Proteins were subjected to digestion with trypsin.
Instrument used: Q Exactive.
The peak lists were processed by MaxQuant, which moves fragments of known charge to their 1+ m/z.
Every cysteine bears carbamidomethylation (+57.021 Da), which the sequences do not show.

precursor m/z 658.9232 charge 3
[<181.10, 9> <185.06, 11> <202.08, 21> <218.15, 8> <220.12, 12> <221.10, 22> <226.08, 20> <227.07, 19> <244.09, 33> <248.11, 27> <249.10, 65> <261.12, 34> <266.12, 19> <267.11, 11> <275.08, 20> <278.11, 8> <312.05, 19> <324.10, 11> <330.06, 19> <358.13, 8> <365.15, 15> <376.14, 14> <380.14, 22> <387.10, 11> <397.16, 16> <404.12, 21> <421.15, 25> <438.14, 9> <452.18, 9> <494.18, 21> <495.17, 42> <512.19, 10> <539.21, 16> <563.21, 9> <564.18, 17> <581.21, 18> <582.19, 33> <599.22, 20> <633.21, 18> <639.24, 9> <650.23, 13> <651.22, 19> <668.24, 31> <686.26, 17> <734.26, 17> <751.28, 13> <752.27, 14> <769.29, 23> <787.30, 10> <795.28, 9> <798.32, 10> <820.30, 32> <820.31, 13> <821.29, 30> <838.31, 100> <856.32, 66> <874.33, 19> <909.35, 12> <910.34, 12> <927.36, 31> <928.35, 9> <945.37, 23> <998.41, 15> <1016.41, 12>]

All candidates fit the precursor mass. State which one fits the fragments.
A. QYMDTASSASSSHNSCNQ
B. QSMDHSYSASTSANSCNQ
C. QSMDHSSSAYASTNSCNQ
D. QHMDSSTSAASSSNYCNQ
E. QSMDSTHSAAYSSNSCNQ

D, i.e. QHMDSSTSAASSSNYCNQ.

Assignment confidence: very high, 99%
Identified fragments: 261.12: y2; 421.15: y3; 266.12: b2; 397.16: b3; 512.19: b4; 599.22: b5; 686.26: b6; 787.30: b7; 874.33: b8; 945.37: b9; 1016.41: b10; 244.09: y2-NH3; 404.12: y3-NH3; 248.11: b2-H2O; 249.10: b2-NH3; 380.14: b3-NH3; 494.18: b4-H2O; 495.17: b4-NH3; 581.21: b5-H2O; 582.19: b5-NH3; 668.24: b6-H2O; 769.29: b7-H2O; 856.32: b8-H2O; 927.36: b9-H2O; 928.35: b9-NH3; 202.08: int SN; 275.08: int CN; 278.11: int NY; 324.10: int YC; 365.15: int SNY; 376.14: int SSSN; 438.14: int NYC; 452.18: int SSNY